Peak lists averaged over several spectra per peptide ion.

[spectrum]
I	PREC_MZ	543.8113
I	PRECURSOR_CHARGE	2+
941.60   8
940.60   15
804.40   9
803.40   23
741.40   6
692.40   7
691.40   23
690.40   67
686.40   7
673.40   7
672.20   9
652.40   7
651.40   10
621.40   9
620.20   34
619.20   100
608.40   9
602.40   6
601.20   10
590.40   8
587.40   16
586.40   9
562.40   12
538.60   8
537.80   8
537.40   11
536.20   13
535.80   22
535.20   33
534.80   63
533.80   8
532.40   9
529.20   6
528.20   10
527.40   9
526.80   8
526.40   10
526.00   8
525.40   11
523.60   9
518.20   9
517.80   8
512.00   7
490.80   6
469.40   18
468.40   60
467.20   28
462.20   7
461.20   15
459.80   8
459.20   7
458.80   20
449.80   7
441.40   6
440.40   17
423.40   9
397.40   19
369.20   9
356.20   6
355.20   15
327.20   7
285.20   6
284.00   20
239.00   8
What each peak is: 619.20 y6 | 690.40 y7 | 534.80 parent-H2O++ | 468.40 b5 | 620.20 y6 isotope | 691.40 y7 isotope | 803.40 y8 | 458.80 y9++ | 397.40 b4 | 469.40 b5 isotope | 461.20 y4 | 940.60 b10 | 562.40 y5 | 525.40 b6 | 608.40 b7-H2O | 369.20 a4 | 804.40 y8 isotope | 941.60 b10 isotope | 741.40 b8
Best match: GILIAGTDAQK
Confidence: very strong, 99%
Modified residues: none | Chemical formula: C47H83N13O16 | Monoisotopic mass: 1085.6081 Da | Bonds covered: 8 of 10

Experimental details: Taxon: Danio rerio. These are CID spectra. Low-resolution MS/MS; allow 0.5 m/z on fragment masses.